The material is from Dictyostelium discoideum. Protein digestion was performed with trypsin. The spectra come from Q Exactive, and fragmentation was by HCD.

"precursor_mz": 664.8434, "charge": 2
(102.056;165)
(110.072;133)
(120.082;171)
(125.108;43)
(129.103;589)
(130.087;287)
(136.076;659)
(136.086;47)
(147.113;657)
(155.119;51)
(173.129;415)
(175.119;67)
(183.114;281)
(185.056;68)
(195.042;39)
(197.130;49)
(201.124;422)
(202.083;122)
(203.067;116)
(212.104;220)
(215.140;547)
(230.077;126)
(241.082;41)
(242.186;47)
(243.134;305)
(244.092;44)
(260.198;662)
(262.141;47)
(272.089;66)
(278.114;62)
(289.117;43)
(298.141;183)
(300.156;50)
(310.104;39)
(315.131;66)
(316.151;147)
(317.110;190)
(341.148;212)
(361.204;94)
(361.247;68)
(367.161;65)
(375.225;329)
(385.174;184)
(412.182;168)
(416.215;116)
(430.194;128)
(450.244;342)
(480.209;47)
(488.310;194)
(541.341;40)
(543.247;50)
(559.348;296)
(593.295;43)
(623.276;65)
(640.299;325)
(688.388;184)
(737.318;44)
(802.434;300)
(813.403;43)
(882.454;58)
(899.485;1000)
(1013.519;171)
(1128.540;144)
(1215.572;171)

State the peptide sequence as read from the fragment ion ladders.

Precursor record: m/z 664.8434 | charge 2+ | neutral mass 1327.672 Da.

The y ladder begins at 19.018 (water plus a proton) and is read from the C-terminus:
y1 147.113: +128.095 = K
y2 260.198: +113.085 = L/I
y3 375.225: +115.027 = D
y4 488.310: +113.085 = L/I
y5 559.348: +71.038 = A
y6 688.388: +129.040 = E
y7 802.434: +114.046 = N
y8 899.485: +97.051 = P
y9 1013.519: +114.034 = N
y11 1215.572: +202.053 = a gap that may be D + S (this step gives no order)
Going from the last y ion to the whole peptide (MH+): 113.11 = L/I

b ladder, read from the N-terminal end, beginning with a proton (1.007):
b2 201.124: +200.117 = a gap that may be L/I + S, or T + V (this step gives no order)
b3 316.151: +115.027 = D
b4 430.194: +114.043 = N

From b 201.124, y 1215.572 and the neutral mass: 87.01 = S

LSDNPNEALDLK matches; calculated mass 1327.662 Da. The ladders do not distinguish L from I.

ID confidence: 99%
Assigned peaks:
147.113  y1
260.198  y2
375.225  y3
488.310  y4
559.348  y5
688.388  y6
802.434  y7
899.485  y8
450.244  y8²⁺
1013.519  y9
1215.572  y11
201.124  b2
316.151  b3
430.194  b4
129.103  y1-H2O
130.087  y1-NH3
242.186  y2-H2O
541.341  y5-H2O
882.454  y8-NH3
183.114  b2-H2O
298.141  b3-H2O
412.182  b4-H2O
623.276  b6-H2O
173.129  a2
185.056  internal SD-H2O
202.083  internal DN-CO
203.067  internal SD
212.104  internal NP
230.077  internal DN
244.092  internal NE
300.156  internal ALD
315.131  internal NEA
317.110  internal SDN
341.148  internal PNE
640.299  internal PNEALD
102.056  E immonium